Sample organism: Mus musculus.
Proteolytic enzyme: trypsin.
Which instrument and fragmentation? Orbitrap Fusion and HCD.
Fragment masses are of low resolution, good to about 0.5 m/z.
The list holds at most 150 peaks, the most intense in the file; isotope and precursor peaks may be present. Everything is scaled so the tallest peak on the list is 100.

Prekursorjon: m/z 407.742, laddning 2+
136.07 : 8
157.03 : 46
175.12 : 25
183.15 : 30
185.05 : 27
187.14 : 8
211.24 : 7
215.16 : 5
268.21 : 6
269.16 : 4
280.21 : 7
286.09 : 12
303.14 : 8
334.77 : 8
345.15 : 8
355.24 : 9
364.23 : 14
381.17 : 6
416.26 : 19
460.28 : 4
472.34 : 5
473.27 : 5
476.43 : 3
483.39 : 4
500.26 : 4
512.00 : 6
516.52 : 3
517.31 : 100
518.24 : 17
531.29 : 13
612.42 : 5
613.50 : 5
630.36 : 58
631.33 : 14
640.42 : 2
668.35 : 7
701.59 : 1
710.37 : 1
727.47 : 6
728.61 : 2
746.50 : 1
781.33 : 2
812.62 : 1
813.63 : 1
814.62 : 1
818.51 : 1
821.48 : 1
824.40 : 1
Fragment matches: 175.12 y1+; 303.14 y2+; 416.26 y3+; 517.31 y4+; 630.36 y5+; 727.47 y6+; 364.23 y6++; 185.05 b2+; 640.42 b6+; 286.09 y2-NH3+; 500.26 y4-NH3+; 355.24 y6-H2O++; 280.21 b3-H2O+; 381.17 b4-H2O+; 157.03 a2+; 518.24 y4+ M+1; 631.33 y5+ M+1; 728.61 y6+ M+1
Assignment: SPITIQR
Confidence: 99%
Modifications: none
Molecular formula: C35H63N11O11
Explained intensity: 72%
Bond coverage: 6 of 6
Protein: Microtubule-associated serine/threonine-protein kinase 1 (Mast1, Q9R1L5)
Location: 968-974
Neutral mass: 813.469 Da